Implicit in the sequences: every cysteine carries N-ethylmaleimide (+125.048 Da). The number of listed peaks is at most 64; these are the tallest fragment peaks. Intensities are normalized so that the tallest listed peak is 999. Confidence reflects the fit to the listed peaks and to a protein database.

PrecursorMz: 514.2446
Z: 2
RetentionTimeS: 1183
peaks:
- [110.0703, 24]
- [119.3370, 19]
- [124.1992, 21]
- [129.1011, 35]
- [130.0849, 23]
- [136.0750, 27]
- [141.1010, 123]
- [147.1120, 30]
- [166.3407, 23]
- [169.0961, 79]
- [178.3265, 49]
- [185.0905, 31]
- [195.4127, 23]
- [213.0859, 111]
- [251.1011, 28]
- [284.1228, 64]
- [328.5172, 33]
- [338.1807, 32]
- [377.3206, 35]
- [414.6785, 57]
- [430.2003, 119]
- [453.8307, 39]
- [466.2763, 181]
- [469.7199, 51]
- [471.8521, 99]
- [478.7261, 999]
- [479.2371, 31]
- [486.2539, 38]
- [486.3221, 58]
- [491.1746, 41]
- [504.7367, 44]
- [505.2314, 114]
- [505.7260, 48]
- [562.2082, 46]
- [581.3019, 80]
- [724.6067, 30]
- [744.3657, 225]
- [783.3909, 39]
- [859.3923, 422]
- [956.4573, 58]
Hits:
1) APDYDYRK - 99%
PTMs: none; Formula: C46H66N12O15; Precursor mass error: -2.3 ppm; Share of listed intensity explained: 75%; Bond coverage: 6 of 7; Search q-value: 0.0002; Cleavage: one end was not made by the enzyme
Fragment ions: 129.1011 = y1-H2O; 130.0849 = y1-NH3; 136.0750 = imm. Y; 141.1010 = a2; 147.1120 = y1; 169.0961 = b2; 185.0905 = int. PD-CO; 213.0859 = int. PD; 284.1228 = b3; 430.2003 = y6²⁺; 466.2763 = y3; 469.7199 = y7-H2O²⁺; 478.7261 = y7²⁺; 491.1746 = int. PDYD; 505.7260 = precursor-NH3²⁺; 562.2082 = b5; 581.3019 = y4; 744.3657 = y5; 859.3923 = y6

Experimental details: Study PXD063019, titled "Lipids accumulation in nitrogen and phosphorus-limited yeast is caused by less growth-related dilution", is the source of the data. The study's record names Yarrowia lipolytica and Rhodotorula toruloides. Experimental condition: strain: IFO0880; material: cells; method: label-free data-dependent acquisition, Orbitrap Fusion Lumos. The proteins had been digested by trypsin. Peptides were fragmented with HCD.